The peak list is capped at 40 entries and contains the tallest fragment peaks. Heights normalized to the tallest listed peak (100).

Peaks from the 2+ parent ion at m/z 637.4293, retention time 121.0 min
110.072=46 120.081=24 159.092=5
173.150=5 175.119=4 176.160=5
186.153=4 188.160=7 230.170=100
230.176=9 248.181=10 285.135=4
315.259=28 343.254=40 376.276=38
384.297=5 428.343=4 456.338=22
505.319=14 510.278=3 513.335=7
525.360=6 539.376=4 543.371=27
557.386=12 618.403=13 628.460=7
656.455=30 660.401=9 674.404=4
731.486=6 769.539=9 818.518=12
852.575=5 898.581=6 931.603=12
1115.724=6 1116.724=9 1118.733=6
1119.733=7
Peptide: (+229.16)-LISLIEK(+229.16) - 60% or (+229.16)-LLSLLEK(+229.16) - 40%
The sequence fits with Ile and with Leu.
Ions assigned, taking the likeliest candidate:
230.17	cleaved tag
315.26	a1+
343.25	b1+
376.28	y1+
428.34	a2+
456.34	b2+
505.32	y2+
525.36	b3-H2O+
543.37	b3+
618.40	y3+
628.46	a4+
656.46	b4+
731.49	y4+
769.54	b5+
818.52	y5+
898.58	b6+
931.60	y6+

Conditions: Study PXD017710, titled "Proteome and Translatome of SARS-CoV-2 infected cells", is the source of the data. Source organism: Homo sapiens. Sample conditions: run type: fraction series; material: cells; fraction: 8. Proteins were cut into peptides with trypsin. Fragmentation: HCD; instrument: Q Exactive HF.